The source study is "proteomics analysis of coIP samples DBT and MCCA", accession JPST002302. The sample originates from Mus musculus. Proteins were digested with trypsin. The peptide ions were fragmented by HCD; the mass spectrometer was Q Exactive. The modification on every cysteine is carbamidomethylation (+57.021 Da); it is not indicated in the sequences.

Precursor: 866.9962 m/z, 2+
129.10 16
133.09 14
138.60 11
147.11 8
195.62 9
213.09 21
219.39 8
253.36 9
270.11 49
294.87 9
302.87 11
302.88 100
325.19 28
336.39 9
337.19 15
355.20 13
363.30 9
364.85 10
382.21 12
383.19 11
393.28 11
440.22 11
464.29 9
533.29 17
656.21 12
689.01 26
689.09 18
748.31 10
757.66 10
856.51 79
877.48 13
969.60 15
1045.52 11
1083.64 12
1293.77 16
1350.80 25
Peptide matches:
#1 (+26)-EGGLGPLNIPLLADVTK - 0.90
Explained intensity: 52% | Protein match: Peroxiredoxin-2 (Prdx2, Q61171) | Residues: 93-109 | Species: Mus musculus | Measured neutral mass: 1731.978 Da
Assignments:
mz,ion
147.11,y1
533.29,y5
856.51,y8
969.60,y9
1083.64,y10
1293.77,y12
1350.80,y13
213.09,b2
270.11,b3
383.19,b4
440.22,b5
877.48,b9
129.10,y1-18
355.20,a4
325.19,PLN internal
382.21,GPLN internal